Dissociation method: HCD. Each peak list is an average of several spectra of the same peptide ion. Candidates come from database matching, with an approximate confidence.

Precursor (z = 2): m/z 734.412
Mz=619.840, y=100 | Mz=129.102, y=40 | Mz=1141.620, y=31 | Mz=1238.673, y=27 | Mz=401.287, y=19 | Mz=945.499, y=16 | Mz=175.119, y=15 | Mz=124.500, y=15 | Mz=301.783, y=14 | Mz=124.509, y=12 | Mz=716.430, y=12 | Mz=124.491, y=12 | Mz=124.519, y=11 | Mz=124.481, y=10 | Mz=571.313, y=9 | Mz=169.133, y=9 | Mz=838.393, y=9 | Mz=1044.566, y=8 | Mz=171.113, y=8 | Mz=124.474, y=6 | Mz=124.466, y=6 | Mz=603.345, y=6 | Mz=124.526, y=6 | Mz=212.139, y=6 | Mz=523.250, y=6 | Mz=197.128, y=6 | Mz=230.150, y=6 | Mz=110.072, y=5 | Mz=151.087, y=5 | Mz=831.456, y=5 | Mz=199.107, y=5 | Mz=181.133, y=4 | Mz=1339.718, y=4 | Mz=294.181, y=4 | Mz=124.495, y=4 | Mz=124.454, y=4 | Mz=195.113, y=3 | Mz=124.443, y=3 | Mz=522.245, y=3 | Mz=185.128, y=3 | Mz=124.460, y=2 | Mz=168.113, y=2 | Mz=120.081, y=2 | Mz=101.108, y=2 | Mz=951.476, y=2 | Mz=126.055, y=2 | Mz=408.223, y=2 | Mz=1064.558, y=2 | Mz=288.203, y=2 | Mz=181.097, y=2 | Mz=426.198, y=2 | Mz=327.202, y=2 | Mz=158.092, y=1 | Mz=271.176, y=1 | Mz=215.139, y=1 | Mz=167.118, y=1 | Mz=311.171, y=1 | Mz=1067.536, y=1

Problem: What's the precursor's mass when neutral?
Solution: That works out to 1466.809 Da: (m/z − 1.00728) × 2.

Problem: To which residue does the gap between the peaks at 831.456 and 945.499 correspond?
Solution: gap=114.043; residue=asparagine (N); residue mass=114.043

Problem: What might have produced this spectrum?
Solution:
1) KTPPVNDLSDIIR (99%)

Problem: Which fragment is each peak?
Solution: {"y11²⁺": 619.840, "y10": 1141.620, "y11": 1238.673, "y3": 401.287, "y8": 945.499, "y1": 175.119, "y6": 716.430, "y10²⁺": 571.313, "int PV-CO": 169.133, "y9": 1044.566, "int TP-CO": 171.113, "y5": 603.345, "b2-H2O": 212.139, "int PPVND": 523.250, "int PV": 197.128, "b2": 230.150, "y7": 831.456, "int TP": 199.107, "y12": 1339.718, "int PPV": 294.181, "int PP": 195.113, "a1": 101.108, "int PPVN": 408.223, "y2": 288.203, "int TP-H2O": 181.097, "int PVND": 426.198, "b3": 327.202, "y1-NH3": 158.092, "y2-NH3": 271.176, "int PP-CO": 167.118, "int PVN": 311.171, "b10": 1067.536}